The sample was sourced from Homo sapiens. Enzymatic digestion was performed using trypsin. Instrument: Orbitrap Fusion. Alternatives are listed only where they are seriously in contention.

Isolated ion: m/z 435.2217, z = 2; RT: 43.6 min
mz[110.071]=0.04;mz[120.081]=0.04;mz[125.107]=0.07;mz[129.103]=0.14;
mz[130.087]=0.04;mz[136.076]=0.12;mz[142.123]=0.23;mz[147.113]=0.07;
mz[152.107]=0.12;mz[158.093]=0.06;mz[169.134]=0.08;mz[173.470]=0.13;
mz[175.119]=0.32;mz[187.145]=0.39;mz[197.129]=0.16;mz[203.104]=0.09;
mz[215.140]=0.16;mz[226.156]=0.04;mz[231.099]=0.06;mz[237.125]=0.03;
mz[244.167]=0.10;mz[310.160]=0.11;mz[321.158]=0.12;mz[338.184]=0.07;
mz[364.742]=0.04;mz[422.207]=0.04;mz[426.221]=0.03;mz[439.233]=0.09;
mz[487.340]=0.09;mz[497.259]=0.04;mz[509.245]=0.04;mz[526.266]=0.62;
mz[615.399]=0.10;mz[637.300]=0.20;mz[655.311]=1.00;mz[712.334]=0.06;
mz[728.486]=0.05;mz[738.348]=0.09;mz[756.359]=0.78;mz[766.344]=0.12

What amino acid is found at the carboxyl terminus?
Arginine (R).

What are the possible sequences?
{"LTESTYR": 0.99}

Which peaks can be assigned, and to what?
175.119 [y1 +R] | 338.184 [y2 +Y] | 439.233 [y3 +T] | 526.266 [y4 +S] | 655.311 [y5 +E] | 756.359 [y6 +T] | 215.140 [b2 +LT] | 158.093 [y1-NH3] | 321.158 [y2-NH3] | 422.207 [y3-NH3] | 509.245 [y4-NH3] | 637.300 [y5-H2O] | 738.348 [y6-H2O] | 197.129 [b2-H2O] | 187.145 [a2] | 426.221 [prec-H2O 2+] | 203.104 [int(TE-CO)] | 231.099 [int(TE)] | 136.076 [Imm-Y]

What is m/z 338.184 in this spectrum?
That peak, m/z 338.184, is y2: the last 2 residues (YR), charge 1+.

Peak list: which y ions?
y1, y2, y3, y4, y5 and y6.